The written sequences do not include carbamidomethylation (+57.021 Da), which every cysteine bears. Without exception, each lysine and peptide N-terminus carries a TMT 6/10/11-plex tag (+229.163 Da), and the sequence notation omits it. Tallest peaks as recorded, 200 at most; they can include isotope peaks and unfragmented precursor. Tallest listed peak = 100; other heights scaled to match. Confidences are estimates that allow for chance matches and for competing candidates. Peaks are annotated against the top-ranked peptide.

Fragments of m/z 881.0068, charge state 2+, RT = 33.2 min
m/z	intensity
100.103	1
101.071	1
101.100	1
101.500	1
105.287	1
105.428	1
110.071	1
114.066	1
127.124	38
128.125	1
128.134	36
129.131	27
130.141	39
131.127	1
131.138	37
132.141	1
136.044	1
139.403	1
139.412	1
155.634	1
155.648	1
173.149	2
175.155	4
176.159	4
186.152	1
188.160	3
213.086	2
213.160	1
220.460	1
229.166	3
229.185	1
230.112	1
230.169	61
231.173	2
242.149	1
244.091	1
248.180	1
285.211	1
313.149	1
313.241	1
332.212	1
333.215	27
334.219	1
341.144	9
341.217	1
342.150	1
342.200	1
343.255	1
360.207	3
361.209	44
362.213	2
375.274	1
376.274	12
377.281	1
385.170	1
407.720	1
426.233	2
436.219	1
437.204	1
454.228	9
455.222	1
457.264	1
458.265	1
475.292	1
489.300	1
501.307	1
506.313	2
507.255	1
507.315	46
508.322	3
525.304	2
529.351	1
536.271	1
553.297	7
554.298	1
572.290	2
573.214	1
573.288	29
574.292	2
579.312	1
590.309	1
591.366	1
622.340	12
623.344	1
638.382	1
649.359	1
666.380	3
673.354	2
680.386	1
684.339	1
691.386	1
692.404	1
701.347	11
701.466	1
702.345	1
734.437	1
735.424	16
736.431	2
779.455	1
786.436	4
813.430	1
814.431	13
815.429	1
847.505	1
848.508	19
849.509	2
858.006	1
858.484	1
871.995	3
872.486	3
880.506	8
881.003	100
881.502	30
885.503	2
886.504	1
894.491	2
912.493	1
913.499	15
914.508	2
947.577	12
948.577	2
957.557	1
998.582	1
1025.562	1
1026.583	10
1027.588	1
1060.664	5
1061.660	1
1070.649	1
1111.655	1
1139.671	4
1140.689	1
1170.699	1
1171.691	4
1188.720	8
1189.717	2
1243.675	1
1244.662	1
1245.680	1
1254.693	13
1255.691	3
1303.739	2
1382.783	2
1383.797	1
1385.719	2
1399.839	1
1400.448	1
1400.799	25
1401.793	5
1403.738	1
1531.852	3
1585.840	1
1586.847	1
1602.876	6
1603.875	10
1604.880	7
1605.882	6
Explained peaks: 101.071 = Imm-Q, 127.124 = tag reporter, 128.125 = tag reporter, 128.134 = tag reporter, 129.131 = tag reporter, 130.141 = tag reporter, 131.138 = tag reporter, 132.141 = tag reporter M+1, 213.086 = PD internal, 213.160 = LV internal, 230.169 = intact tag, 231.173 = intact tag M+1, 242.149 = QL internal, 244.091 = DQ internal, 333.215 = a1, 334.219 = a1 M+1, 341.144 = PDQ internal, 341.217 = QLV internal, 342.150 = PDQ internal M+1, 342.200 = ILD internal, 361.209 = b1, 362.213 = b1 M+1, 376.274 = y1, 377.281 = y1 M+1, 454.228 = PDQL internal, 458.265 = b2, 507.315 = y2, 508.322 = y2 M+1, 553.297 = PDQLV internal, 554.298 = PDQLV internal M+1, 573.288 = b3, 574.292 = b3 M+1, 622.340 = y3, 623.344 = y3 M+1, 666.380 = PDQLVI internal, 673.354 = a4, 701.347 = b4, 702.345 = b4 M+1, 735.424 = y4, 736.431 = y4 M+1, 786.436 = a5, 814.431 = b5, 815.429 = b5 M+1, 848.508 = y5, 849.509 = y5 M+1, 871.995 = p-H2O²⁺, 881.003 = p²⁺, 881.502 = p²⁺ M+1, 885.503 = a6, 886.504 = a6 M+1, 913.499 = b6, 914.508 = b6 M+1, 947.577 = y6, 948.577 = y6 M+1, 998.582 = a7, 1026.583 = b7, 1027.588 = b7 M+1, 1060.664 = y7, 1061.660 = y7 M+1, 1139.671 = b8, 1170.699 = y8-H2O, 1171.691 = y8-NH3, 1188.720 = y8, 1189.717 = y8 M+1, 1254.693 = b9, 1255.691 = b9 M+1, 1303.739 = y9, 1382.783 = y10-H2O, 1383.797 = y10-H2O M+1, 1400.799 = y10, 1401.793 = y10 M+1
Top hit: MPDQLVILDMK
Probability correct: 0.99
Matched intensity: 87% | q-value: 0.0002 | Measured neutral mass: 1759.999 Da | Order not fixed by the main ion series: none

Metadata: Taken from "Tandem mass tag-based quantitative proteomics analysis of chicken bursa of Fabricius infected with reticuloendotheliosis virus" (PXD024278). Sample organism: Gallus gallus. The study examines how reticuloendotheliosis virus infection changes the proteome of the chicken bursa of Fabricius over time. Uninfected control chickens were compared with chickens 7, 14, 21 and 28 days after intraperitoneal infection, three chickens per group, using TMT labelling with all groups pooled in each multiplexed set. Recorded for this sample: strain: specific-pathogen-free chicken; material: bursa of Fabricius; fraction: 5. Cleaved with trypsin. Acquisition details: instrument Q Exactive Plus, fragmentation HCD.